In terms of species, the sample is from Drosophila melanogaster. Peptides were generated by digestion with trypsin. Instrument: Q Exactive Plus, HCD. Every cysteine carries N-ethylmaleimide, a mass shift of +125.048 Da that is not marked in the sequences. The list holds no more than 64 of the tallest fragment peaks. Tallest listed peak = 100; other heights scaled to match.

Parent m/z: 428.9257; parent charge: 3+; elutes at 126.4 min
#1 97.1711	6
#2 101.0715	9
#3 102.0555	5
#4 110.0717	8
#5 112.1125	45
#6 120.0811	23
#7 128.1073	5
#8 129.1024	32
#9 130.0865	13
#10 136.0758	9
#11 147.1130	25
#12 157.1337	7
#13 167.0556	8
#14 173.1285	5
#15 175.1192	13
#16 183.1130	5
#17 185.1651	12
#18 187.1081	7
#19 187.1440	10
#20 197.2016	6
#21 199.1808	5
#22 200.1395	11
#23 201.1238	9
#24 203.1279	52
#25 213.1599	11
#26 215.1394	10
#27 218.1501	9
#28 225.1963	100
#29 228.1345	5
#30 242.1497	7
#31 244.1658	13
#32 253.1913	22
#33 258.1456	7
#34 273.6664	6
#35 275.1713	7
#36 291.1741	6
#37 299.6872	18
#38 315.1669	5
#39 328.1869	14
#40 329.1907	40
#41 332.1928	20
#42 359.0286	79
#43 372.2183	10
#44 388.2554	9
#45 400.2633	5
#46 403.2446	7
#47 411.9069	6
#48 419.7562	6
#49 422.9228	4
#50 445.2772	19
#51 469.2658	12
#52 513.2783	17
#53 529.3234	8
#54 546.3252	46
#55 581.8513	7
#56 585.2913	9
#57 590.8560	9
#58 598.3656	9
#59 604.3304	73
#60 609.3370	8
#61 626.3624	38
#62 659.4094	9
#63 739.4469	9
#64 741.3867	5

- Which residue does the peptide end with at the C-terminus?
  The residue is lysine (K).

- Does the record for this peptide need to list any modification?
  No modifications to list.

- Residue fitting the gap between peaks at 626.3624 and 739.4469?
  Measured gap 113.0845 versus residue mass 113.0841: a match to leucine or isoleucine (L/I).

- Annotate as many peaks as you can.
  147.1130,y1
218.1501,y2
332.1928,y3
445.2772,y4
546.3252,y5
273.6664,y5^2
659.4094,y6
529.3234,y9^2
228.1345,b2
513.2783,b4
626.3624,b5
739.4469,b6
129.1024,y1-H2O
130.0865,y1-NH3
201.1238,y2-NH3
315.1669,y3-NH3
609.3370,b5-NH3
200.1395,a2
598.3656,a5
422.9228,parent-H2O^3
102.0555,immonium E

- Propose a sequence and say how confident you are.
  NLRELLTINAK
Certainty: 0.99

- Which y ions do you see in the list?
  y1, y2, y3, y4, y5, y6 and y9.

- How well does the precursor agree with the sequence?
  The calculated value is m/z 428.9260, and the resulting error is -0.7 ppm.